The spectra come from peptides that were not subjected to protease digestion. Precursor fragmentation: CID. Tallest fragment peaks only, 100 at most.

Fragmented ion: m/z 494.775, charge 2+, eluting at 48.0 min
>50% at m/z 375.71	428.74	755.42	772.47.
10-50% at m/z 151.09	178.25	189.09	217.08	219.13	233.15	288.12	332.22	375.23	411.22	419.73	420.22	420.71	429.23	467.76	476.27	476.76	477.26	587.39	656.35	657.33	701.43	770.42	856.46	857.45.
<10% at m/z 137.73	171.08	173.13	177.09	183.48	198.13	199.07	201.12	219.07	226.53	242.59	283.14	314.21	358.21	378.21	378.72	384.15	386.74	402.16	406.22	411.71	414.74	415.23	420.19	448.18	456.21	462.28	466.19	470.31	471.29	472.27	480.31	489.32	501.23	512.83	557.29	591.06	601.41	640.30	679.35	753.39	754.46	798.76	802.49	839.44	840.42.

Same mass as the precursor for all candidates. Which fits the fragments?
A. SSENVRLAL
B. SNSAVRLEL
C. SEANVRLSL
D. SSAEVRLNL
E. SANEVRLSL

Option C, SEANVRLSL. Matched b and y ions: 2 for A, 2 for B, 14 for C, 2 for D and 9 for E.

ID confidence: 99%
Interpreted peaks: 189.09 a2, 199.07 b2-H2O, 201.12 y2-H2O, 217.08 b2, 219.13 y2, 288.12 b3, 314.21 y3-H2O, 332.22 y3, 384.15 b4-H2O, 386.74 y7^2+, 402.16 b4, 420.22 b8-H2O^2+, 420.71 b8-NH3^2+, 429.23 b8^2+, 470.31 y4-H2O, 471.29 y4-NH3, 501.23 b5, 587.39 y5, 640.30 b6-NH3, 657.33 b6, 701.43 y6, 753.39 b7-NH3, 754.46 y7-H2O, 770.42 b7, 772.47 y7, 839.44 b8-H2O, 840.42 b8-NH3, 857.45 b8